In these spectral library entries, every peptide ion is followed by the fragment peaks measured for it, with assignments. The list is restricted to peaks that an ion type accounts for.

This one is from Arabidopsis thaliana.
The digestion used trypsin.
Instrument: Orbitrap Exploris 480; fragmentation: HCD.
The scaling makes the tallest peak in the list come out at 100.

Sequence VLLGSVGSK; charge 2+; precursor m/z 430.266
129.10:14 <y1-H2O+>;130.09:7 <y1-NH3+>;143.12:2 <int(LG-CO)>;147.11:16 <y1+>;157.10:1 <int(VG)>;171.11:3 <int(LG)>
185.17:85 <a2+>;187.11:2 <y4-NH3++>;199.18:10 <int(LL-CO)>;213.16:33 <b2+>;216.14:2 <y2-H2O+>;226.12:3 <int(GSV-H2O)>
227.18:3 <int(LL)>;234.15:6 <y2+>;240.13:3 <int(LGS-H2O)>;244.13:1 <int(GSV)>;258.15:4 <int(LGS)>;273.16:2 <y3-H2O+>
291.17:21 <y3+>;301.15:1 <int(GSVG)>;324.19:1 <y7++>;371.23:1 <int(LLGS)>;390.24:7 <y4+>;477.27:8 <y5+>
516.28:4 <y6-H2O+>;534.29:45 <y6+>;629.36:6 <y7-H2O+>;647.37:100 <y7+>;760.46:21 <y8+>
Assignment confidence: 99%

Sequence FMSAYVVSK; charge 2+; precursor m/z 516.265
120.08:100 <F immonium>;129.10:8 <y1-H2O+>;130.09:3 <y1-NH3+>;131.08:2 <int(SA-CO)>;136.08:15 <Y immonium>;147.11:9 <y1+>
159.08:2 <int(SA)>;187.11:2 <int(VS)>;191.09:2 <int(MS-CO)>;216.14:4 <y2-H2O+>;219.08:2 <int(MS)>;234.15:25 <y2+>
235.11:3 <int(AY)>;235.15:4 <int(YV-CO)>;251.12:95 <a2+>;263.14:6 <int(YV)>;272.11:2 <int(MSA-H2O)>;279.12:12 <b2+>
290.12:2 <int(MSA)>;304.13:2 <int(SAY-H2O)>;315.20:2 <y3-H2O+>;322.14:37 <int(SAY)>;333.21:29 <y3+>;334.18:5 <int(AYV)>
348.14:3 <b3-H2O+>;362.21:2 <int(YVV)>;366.15:3 <b3+>;421.21:35 <int(SAYV)>;432.28:13 <y4+>;453.18:3 <int(MSAY)>
595.35:12 <y5+>;666.38:11 <y6+>;735.41:4 <y7-H2O+>;753.42:79 <y7+>;866.44:5 <y8-H2O+>;884.46:17 <y8+>
Assignment confidence: 99%

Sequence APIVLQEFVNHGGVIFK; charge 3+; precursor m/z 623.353
120.08:69 <F immonium>;129.10:36 <y1-H2O+>;130.09:33 <y1-NH3+>;141.10:87 <a2+>;147.11:54 <y1+>;169.10:100 <b2+>
183.15:88 <int(PI-CO)>;185.17:49 <int(IV-CO)>;211.15:57 <int(PI)>;213.16:42 <int(IV)>;214.12:7 <int(VN)>;230.11:7 <int(QE-CO)>
242.15:28 <int(LQ)>;258.11:14 <int(QE)>;264.17:5 <b3-H2O+>;276.17:11 <y2-H2O+>;282.18:51 <b3+>;294.18:53 <y2+>
310.21:34 <int(PIV)>;341.22:13 <int(VLQ)>;351.18:8 <int(VNH)>;353.26:13 <a4+>;371.19:13 <int(LQE)>;376.19:6 <int(EFV)>
379.22:13 <y7++>;381.25:24 <b4+>;405.18:10 <int(QEF)>;407.27:13 <y3+>;423.30:6 <int(PIVL)>;436.24:6 <y8++>
559.31:14 <y10++>;563.36:7 <y5+>;599.68:14 <y16+++>;614.84:6 <y11-H2O++>;620.38:32 <y6+>;678.86:21 <y12-H2O++>
679.35:47 <y12-NH3++>;687.86:28 <y12++>;735.90:6 <y13-NH3++>;744.41:51 <y13++>;751.44:7 <b7+>;757.44:26 <y7+>
785.43:12 <y14-NH3++>;793.94:43 <y14++>;850.49:20 <y15++>;854.46:7 <y8-NH3+>;871.48:42 <y8+>;970.55:30 <y9+>
1117.62:37 <y10+>;1228.64:9 <y11-H2O+>;1246.66:38 <y11+>;1357.70:9 <y12-NH3+>;1374.72:14 <y12+>;1487.80:9 <y13+>
Assignment confidence: 99%

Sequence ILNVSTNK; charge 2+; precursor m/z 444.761
129.10:27 <y1-H2O+>;130.09:7 <y1-NH3+>;147.11:21 <y1+>;161.09:1 <int(ST-CO)>;169.10:2 <int(VS-H2O)>;171.08:3 <int(ST-H2O)>
186.12:15 <int(NV-CO)>;187.11:2 <int(VS)>;189.09:3 <int(ST)>;199.18:100 <a2+>;214.12:18 <int(NV)>;216.10:3 <int(TN)>
227.18:28 <b2+>;228.13:11 <int(LN)>;243.15:2 <y2-H2O+>;244.13:6 <y2-NH3+>;261.16:21 <y2+>;283.14:3 <int(NVS-H2O)>
285.12:1 <int(STN-H2O)>;301.15:3 <int(NVS)>;303.13:1 <int(STN)>;327.20:3 <int(LNV)>;341.22:9 <b3+>;344.19:2 <y3-H2O+>
345.18:4 <y3-NH3+>;362.20:20 <y3+>;388.22:1 <y7++>;402.20:1 <int(NVST)>;414.23:1 <int(LNVS)>;431.22:3 <y4-H2O+>
432.21:3 <y4-NH3+>;449.24:51 <y4+>;530.30:1 <y5-H2O+>;531.28:1 <y5-NH3+>;548.31:23 <y5+>;644.34:4 <y6-H2O+>
645.32:17 <y6-NH3+>;662.35:97 <y6+>;757.42:2 <y7-H2O+>;758.41:6 <y7-NH3+>;775.43:48 <y7+>
Assignment confidence: 99%